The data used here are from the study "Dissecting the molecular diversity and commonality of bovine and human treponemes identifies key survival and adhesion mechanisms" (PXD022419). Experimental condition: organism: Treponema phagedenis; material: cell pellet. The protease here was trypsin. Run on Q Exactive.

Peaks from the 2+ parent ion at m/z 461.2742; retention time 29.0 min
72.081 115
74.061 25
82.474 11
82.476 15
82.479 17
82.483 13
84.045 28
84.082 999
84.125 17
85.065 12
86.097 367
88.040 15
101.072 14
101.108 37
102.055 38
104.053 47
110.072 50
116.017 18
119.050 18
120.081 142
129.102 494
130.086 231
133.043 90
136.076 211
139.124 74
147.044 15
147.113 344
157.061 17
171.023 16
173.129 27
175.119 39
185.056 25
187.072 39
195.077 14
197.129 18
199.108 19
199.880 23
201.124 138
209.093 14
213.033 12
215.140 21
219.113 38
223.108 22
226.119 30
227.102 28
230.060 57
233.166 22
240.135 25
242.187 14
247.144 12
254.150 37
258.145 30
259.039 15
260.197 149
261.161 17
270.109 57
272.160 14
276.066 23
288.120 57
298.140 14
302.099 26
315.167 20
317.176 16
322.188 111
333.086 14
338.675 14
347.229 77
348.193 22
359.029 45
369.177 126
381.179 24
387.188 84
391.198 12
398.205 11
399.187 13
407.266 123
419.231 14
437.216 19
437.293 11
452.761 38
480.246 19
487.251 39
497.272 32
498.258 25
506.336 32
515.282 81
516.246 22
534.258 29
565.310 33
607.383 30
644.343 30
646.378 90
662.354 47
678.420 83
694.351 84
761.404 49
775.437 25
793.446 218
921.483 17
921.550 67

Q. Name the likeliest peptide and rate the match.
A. KDATVFLK (confidence 0.99)

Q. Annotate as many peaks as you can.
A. 84.082: imm K-NH3 | 129.102: y1-H2O | 86.097: imm L/I | 147.113: y1 | 130.086: y1-NH3 | 793.446: y7 | 260.197: y2 | 120.081: imm F | 407.266: y3 | 72.081: imm V | 387.188: internal-DATV | 678.420: y6 | 515.282: b5 | 288.120: internal-DAT | 270.109: internal-DAT-H2O | 662.354: b6 | 452.761: p-NH3++ | 101.108: a1 | 254.150: internal-ATV-H2O | 497.272: b5-H2O | 506.336: y4 | 258.145: b5++ | 644.343: b6-H2O | 607.383: y5 | 226.119: b2-H2O | 227.102: b2-NH3 | 498.258: b5-NH3 | 74.061: imm T | 775.437: b7 | 348.193: internal-TVF | 315.167: b3 | 88.040: imm D | 272.160: internal-ATV | 298.140: b3-NH3 | 242.187: y2-H2O | 419.231: internal-ATVF | 399.187: b4-NH3 | 398.205: b4-H2O

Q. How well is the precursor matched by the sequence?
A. The calculated m/z equals 461.2738; accordingly, the error equals +0.8 ppm.

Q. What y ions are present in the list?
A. y1, y2, y3, y4, y5, y6 and y7.

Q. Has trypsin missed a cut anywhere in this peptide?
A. 1 found, after K1.

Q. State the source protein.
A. Large ribosomal subunit protein uL3 (rplC, A0A0B7H2S9, Treponema phagedenis), residues 193 to 200 (shared; other genes: 1).